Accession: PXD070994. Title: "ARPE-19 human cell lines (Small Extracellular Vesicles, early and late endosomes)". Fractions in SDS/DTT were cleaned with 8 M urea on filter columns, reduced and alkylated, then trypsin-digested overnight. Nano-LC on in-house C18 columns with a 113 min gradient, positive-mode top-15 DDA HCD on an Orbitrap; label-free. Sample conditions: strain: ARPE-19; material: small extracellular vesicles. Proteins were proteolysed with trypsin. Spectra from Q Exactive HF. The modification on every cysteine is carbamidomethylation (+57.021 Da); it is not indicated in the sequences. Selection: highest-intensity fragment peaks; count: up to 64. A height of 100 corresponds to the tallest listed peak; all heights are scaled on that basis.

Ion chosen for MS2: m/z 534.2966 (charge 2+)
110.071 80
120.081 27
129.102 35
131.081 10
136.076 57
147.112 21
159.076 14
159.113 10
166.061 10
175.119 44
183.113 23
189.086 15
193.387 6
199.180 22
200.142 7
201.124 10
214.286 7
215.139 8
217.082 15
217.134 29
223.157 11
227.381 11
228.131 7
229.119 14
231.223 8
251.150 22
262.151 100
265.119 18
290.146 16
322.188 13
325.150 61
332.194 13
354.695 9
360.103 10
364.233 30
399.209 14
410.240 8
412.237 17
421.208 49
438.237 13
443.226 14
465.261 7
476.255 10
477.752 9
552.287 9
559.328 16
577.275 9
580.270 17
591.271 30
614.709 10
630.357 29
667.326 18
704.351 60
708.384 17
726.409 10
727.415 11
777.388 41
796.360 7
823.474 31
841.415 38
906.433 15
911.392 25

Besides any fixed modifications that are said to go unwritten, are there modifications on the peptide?
Nope.

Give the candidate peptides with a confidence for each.
ILHLDVDSR, probability 99%

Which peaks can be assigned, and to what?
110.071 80 imm H
120.081 27 ?
129.102 35 ?
131.081 10 ?
136.076 57 ?
147.112 21 ?
159.076 14 ?
159.113 10 ?
166.061 10 ?
175.119 44 y1
183.113 23 ?
189.086 15 ?
193.387 6 ?
199.180 22 a2
200.142 7 ?
201.124 10 ?
214.286 7 ?
215.139 8 ?
217.082 15 ?
217.134 29 ?
223.157 11 ?
227.381 11 ?
228.131 7 ?
229.119 14 ?
231.223 8 ?
251.150 22 ?
262.151 100 y2
265.119 18 ?
290.146 16 ?
322.188 13 ?
325.150 61 ?
332.194 13 ?
354.695 9 ?
360.103 10 ?
364.233 30 b3
399.209 14 ?
410.240 8 ?
412.237 17 ?
421.208 49 y7^2
438.237 13 b8-H2O^2
443.226 14 ?
465.261 7 ?
476.255 10 ?
477.752 9 y8^2
552.287 9 ?
559.328 16 ?
577.275 9 ?
580.270 17 ?
591.271 30 y5
614.709 10 ?
630.357 29 ?
667.326 18 ?
704.351 60 y6
708.384 17 ?
726.409 10 ?
727.415 11 ?
777.388 41 ?
796.360 7 ?
823.474 31 ?
841.415 38 y7
906.433 15 ?
911.392 25 ?

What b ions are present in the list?
b3.